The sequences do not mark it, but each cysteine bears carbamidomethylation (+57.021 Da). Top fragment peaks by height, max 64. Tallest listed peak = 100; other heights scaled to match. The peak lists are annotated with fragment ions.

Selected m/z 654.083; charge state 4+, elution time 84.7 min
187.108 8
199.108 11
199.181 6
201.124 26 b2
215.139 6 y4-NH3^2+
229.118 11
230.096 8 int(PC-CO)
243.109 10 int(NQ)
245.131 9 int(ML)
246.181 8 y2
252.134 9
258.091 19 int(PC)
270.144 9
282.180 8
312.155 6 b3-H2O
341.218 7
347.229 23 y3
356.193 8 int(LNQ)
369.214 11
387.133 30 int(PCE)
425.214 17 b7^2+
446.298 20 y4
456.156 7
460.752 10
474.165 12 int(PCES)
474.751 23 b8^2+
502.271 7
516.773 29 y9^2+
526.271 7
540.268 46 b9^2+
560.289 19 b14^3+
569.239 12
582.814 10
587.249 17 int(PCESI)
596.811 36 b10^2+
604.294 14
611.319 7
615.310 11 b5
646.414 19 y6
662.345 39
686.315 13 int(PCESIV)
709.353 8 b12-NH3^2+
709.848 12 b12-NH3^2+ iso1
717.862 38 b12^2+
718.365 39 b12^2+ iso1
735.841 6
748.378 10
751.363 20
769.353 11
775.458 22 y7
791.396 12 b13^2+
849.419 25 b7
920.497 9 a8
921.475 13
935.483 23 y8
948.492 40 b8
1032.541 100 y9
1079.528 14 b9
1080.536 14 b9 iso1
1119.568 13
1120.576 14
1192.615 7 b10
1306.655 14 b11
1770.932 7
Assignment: LSEERPHVMLNQFPCESIVTVK (99%)
Modified residues: only the fixed ones
Theoretical neutral mass: 2612.3091 Da
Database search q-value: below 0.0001
Measured neutral mass: 2612.303 Da

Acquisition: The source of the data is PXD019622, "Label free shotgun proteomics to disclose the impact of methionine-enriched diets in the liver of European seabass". The origin of the sample is Dicentrarchus labrax. Sample conditions: material: liver; time: 85 days of feeding. Digestion: trypsin. The spectra were recorded on Q Exactive.